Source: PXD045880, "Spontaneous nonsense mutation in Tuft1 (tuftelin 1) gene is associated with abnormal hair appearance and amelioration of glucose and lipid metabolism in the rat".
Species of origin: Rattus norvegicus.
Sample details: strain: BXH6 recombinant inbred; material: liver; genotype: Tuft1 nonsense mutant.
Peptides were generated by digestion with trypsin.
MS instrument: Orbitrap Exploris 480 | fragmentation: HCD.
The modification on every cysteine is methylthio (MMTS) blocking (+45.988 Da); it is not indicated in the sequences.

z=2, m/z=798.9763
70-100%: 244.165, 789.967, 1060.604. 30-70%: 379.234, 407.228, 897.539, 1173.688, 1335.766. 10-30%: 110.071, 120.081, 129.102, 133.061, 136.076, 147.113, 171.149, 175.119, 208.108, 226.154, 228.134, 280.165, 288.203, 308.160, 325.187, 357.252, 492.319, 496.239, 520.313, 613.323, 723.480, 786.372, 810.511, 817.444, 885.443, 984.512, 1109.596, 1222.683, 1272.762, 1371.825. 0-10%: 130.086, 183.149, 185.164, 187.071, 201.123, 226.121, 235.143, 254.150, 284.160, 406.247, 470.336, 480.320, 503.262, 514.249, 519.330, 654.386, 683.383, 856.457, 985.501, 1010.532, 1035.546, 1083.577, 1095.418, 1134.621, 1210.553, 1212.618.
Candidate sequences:
#1 QPVVIYSSPGVLLPK: very high, 99%
Chemical formula: C76H125N17O20; Precursor mass error: +5.9 ppm; Backbone bonds with an ion: 11 of 14; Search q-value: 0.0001; Protein match: Carnitine O-acetyltransferase (Crat, Q704S8); Residues: 112-126; Taxon: Rattus norvegicus
Peak annotations:
- y1-H2O, 129.102
- y1-NH3, 130.086
- imm Y, 136.076
- y1, 147.113
- b2-H2O, 208.108
- b2, 226.121
- y2-H2O, 226.154
- y2, 244.165
- internal-PGV, 254.150
- b3-NH3, 308.160
- b3, 325.187
- y3, 357.252
- b4-H2O, 406.247
- b4-NH3, 407.228
- y4, 470.336
- internal-PGVLL, 480.320
- b5-H2O, 519.330
- b5-NH3, 520.313
- b6-NH3, 683.383
- y7, 723.480
- p-H2O²⁺, 789.967
- y8, 810.511
- b8-H2O, 856.457
- y9, 897.539
- b10-H2O, 1010.532
- y10, 1060.604
- b11-H2O, 1109.596
- y11, 1173.688
- b12-H2O, 1222.683
- y12, 1272.762
- b13-H2O, 1335.766
- y13, 1371.825